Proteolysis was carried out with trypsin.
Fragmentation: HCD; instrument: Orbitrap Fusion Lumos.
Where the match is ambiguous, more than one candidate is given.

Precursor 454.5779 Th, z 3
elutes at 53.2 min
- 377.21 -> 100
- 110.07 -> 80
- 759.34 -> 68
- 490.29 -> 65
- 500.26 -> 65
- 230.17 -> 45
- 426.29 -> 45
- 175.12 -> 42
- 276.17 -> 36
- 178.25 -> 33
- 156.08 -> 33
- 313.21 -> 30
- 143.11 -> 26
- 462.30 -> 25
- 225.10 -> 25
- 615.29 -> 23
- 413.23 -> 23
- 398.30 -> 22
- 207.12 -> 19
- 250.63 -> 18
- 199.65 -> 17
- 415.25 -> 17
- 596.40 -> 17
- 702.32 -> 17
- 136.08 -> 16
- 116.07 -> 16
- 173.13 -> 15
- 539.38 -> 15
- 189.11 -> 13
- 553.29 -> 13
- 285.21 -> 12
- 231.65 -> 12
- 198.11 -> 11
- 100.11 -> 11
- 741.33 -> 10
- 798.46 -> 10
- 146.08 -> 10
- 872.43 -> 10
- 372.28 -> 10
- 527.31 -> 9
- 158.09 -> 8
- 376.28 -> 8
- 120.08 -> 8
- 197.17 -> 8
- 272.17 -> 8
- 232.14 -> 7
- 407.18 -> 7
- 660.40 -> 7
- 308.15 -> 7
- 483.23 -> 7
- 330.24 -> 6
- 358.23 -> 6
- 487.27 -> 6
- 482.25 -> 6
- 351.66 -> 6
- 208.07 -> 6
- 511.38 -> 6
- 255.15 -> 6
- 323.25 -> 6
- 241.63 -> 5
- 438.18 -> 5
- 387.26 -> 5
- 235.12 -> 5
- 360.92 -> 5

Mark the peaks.
110.07 imm H | 158.09 y(1)-17 | 175.12 y(1) | 198.11 y(3)-18^2 | 207.12 y(3)^2 | 225.10 internal SH | 230.17 tag ion | 241.63 y(4)-18^2 | 250.63 y(4)^2 | 276.17 y(2) | 308.15 y(5)^2 | 351.66 y(6)^2 | 377.21 b(1) | 413.23 y(3) | 426.29 b(2)-64 | 462.30 a(2) | 482.25 y(4)-18 | 483.23 y(4)-17 | 490.29 b(2) | 500.26 y(4) | 539.38 b(3)-64 | 596.40 b(4)-64 | 615.29 y(5) | 660.40 b(4) | 702.32 y(6) | 741.33 y(7)-18 | 759.34 y(7) | 798.46 b(6)-64 | 872.43 y(8)

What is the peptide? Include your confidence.
(+229.16)-M(+15.99)ILGSDSHTR, 99%

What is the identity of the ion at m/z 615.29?
The ion observed at m/z 615.29 is y(5). It represents the last 5 residues (DSHTR), charge 1+.

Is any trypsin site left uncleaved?
No, none.

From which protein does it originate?
Aconitate hydratase domain protein (Dhaf_1133, B8FZW9), residues 162 to 171.